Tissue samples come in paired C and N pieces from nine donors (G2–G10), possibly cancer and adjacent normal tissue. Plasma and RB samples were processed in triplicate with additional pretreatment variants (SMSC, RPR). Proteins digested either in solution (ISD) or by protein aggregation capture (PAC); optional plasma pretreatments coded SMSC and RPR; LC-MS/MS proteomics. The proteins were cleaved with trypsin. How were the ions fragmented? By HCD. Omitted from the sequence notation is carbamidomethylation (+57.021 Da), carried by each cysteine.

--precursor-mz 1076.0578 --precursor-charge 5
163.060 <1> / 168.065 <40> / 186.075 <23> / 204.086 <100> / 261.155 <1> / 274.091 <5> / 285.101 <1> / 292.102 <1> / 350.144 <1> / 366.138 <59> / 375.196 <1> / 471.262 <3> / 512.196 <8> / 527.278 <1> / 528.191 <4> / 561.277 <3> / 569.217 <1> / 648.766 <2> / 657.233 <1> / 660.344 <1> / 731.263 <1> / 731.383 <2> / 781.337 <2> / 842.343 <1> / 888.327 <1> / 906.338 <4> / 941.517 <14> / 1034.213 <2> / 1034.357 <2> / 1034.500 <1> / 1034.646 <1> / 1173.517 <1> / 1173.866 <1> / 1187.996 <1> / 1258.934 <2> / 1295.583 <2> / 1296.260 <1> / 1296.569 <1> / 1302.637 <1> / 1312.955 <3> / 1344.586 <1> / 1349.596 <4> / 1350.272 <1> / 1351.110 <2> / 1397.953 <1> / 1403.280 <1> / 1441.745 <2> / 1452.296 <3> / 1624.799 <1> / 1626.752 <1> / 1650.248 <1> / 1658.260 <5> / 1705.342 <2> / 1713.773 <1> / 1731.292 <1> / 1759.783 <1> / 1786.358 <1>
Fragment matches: no ion series assigned
Peptide matches: no peptide assigned
Neutral mass: 5375.253 Da